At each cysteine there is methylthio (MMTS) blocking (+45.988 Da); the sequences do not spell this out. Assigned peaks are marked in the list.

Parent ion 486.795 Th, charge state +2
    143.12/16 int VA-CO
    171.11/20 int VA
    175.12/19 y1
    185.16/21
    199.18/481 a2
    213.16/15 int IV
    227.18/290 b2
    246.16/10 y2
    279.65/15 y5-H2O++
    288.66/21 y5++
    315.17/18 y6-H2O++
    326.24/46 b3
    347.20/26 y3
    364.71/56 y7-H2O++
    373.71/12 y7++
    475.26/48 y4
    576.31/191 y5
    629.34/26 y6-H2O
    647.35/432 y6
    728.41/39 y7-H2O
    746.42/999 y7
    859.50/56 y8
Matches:
1. LIVATQTAR	confident
Mods: none
Elemental formula: C42H77N13O13
Theoretical neutral mass: 971.5764 Da
Backbone bonds with an ion: 8 of 8
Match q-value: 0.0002
Measured neutral mass: 971.575 Da
Order not shown by the fragments: none

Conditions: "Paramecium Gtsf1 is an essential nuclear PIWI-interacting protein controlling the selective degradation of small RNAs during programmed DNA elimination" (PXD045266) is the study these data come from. The material is from Paramecium triaurelia. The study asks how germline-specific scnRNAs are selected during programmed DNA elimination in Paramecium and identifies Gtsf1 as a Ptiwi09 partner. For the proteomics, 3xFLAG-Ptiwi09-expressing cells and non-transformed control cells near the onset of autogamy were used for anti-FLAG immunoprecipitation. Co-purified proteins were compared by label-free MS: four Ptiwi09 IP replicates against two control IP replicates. Sample conditions: strain: 51; material: whole cells; time: about 1.5 h before onset of autogamy; extract: anti-FLAG immunoprecipitation. Digestion of the proteins employed trypsin. Which instrument? LTQ Orbitrap Elite.